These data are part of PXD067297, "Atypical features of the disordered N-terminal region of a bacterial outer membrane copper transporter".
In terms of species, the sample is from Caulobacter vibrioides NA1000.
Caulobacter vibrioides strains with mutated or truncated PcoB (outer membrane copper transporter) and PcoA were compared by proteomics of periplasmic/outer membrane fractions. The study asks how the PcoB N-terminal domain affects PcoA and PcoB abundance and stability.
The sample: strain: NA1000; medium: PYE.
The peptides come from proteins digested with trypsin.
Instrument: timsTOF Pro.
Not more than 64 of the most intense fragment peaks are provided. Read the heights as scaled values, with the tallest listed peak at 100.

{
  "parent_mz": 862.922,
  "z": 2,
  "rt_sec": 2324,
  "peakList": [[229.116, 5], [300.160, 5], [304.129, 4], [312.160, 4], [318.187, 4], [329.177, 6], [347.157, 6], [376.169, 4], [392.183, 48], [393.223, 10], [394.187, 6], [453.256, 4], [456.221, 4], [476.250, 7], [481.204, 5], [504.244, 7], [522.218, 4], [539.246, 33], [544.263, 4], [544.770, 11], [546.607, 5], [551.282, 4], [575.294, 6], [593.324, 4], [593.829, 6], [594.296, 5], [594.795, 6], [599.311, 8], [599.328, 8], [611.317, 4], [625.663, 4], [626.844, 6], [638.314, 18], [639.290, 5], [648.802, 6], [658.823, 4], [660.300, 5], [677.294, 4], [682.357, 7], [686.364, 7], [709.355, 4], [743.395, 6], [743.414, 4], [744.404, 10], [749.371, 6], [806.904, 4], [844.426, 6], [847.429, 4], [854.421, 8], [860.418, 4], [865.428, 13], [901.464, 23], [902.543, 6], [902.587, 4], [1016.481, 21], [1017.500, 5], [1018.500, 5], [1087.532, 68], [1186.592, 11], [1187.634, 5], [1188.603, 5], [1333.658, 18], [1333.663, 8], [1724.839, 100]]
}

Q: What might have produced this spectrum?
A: DLYFVADGTGGHVFAR 99%

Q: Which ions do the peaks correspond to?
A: 229.12 b2+, 392.18 b3+, 393.22 y3+, 539.25 b4+, 544.26 y11++, 638.31 b5+, 658.82 y13-NH3++, 686.36 y6+, 709.36 b6+, 743.40 y7+, 844.43 y8+, 854.42 precursor-NH3++, 901.46 y9+, 1016.48 y10+, 1087.53 y11+, 1186.59 y12+, 1333.66 y13+, 1724.84 precursor+

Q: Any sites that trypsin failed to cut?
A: No, none.

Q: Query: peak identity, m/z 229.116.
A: The ion b2+ accounts for m/z 229.116: the first 2 residues (DL), charge 1+.

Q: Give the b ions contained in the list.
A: b2, b3, b4, b5 and b6.

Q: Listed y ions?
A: y3, y6, y7, y8, y9, y10, y11, y12 and y13.